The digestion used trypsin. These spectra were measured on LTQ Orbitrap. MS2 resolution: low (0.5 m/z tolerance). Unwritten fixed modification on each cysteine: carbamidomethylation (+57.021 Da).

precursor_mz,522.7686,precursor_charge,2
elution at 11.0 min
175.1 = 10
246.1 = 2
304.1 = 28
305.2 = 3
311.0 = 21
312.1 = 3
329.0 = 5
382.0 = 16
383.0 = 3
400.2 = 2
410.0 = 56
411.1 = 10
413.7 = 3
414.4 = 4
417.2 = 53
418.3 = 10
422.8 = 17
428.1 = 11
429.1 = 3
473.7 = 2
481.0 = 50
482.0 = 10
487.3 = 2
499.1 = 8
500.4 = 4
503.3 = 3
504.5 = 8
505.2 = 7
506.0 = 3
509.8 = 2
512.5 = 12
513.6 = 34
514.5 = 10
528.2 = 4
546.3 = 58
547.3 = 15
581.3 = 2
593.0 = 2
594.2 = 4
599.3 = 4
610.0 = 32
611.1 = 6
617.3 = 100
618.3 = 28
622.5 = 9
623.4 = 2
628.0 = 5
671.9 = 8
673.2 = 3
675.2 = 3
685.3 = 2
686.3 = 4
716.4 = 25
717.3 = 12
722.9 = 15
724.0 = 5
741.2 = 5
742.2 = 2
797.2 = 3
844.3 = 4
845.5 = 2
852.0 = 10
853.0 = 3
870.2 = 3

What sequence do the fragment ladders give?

The precursor's neutral mass is 1043.523 Da, given m/z 522.7686 and charge 2+.

We read the y series from the C-terminus, starting from water plus a proton (19.018):
y1 175.1: +156.1 = R
y2 304.1: +129.0 = E
y3 417.2: +113.1 = L/I
y4 546.3: +129.1 = E
y5 617.3: +71.0 = A
y6 716.4: +99.1 = V
MH+ minus the last y ion: 328.1 = a gap of unknown composition

b series from the N-terminal end, starting value H+ (1.007):
b? 329.0: +328.0 = a gap of unknown composition
b? 428.1: +99.1 = V
b? 499.1: +71.0 = A
b? 741.2: +242.1 = a gap that could be E + L/I, or K/Q + N
Subtract the last b ion from the whole peptide (MH+, less water): 285.3 = a gap that could be E + R, or V + W

Sequence with mass gaps: <gap 328.0>VAELER. I and L are not distinguished.

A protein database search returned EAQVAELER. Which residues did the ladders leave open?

Gap 328.0 -> EAQ (328.138)
Its calculated mass is 1043.525 Da, and the precursor gives 1043.523.

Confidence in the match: 0.99
Explained peaks: [(175.1, "y1"), (304.1, "y2"), (311.0, "b3-H2O"), (329.0, "b3"), (417.2, "y3"), (418.3, "y3 iso1"), (422.8, "y7++"), (428.1, "b4"), (429.1, "b4 iso1"), (499.1, "b5"), (513.6, "precursor-H2O++"), (528.2, "y4-H2O"), (546.3, "y4"), (547.3, "y4 iso1"), (599.3, "y5-H2O"), (617.3, "y5"), (618.3, "y5 iso1"), (716.4, "y6"), (717.3, "y6 iso1"), (741.2, "b7"), (742.2, "b7 iso1")]